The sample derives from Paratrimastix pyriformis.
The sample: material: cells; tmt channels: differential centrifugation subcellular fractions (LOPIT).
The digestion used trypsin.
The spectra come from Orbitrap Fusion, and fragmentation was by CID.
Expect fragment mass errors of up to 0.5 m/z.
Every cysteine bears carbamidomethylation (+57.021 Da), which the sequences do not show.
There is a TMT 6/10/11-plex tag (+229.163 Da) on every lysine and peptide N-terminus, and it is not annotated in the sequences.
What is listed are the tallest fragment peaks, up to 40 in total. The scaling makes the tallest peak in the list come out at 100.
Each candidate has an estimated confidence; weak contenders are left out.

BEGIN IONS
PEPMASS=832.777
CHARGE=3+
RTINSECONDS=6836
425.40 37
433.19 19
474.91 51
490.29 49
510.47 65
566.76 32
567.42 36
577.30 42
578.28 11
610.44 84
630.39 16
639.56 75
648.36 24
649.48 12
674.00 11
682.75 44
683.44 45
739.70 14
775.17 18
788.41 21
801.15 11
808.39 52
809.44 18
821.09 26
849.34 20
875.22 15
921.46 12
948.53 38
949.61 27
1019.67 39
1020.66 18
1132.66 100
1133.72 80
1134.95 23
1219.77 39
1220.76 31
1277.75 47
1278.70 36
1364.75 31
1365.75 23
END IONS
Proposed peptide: TGYINAVAISPDGSLCASGGK
Estimated confidence: secure, 99%
Mods: only the fixed ones
Formula: C102[13C]8H180N26[15N]2O35S
Theoretical neutral mass: 2495.3096 Da
Matched intensity: 75%
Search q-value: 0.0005
From protein: Guanine nucleotide-binding protein (PAPYR_234, A0ABQ8UVT2)
Residues: 196-216
Neutral mass: 2495.309 Da
Termini: one end was not made by the enzyme
Residues whose order the peaks leave open: T1-A6, P11-S14, G20-K21
Peak identities: b9 at 1132.66, b10(2+) at 610.44, b9 iso1 at 1133.72, y11(2+) at 639.56, y6 at 808.39, y3 at 490.29, y11 at 1277.75, y12(2+) at 682.75, y4 at 577.30, b10 at 1219.77, b8 at 1019.67, b7 at 948.53, y11 iso1 at 1278.70, y12 at 1364.75, b10 iso1 at 1220.76, b7 iso1 at 949.61, y5 at 648.36, y12 iso1 at 1365.75, b14(2+) at 788.41, b6 at 849.34, y2 at 433.19, y14(2+) at 775.17, y6 iso1 at 809.44, b8 iso1 at 1020.66, y5-H2O or y11-H2O(2+) at 630.39, y13(2+) at 739.70, y7 at 921.46, y5 iso1 at 649.48, y4 iso1 at 578.28, y12-H2O(2+) at 674.00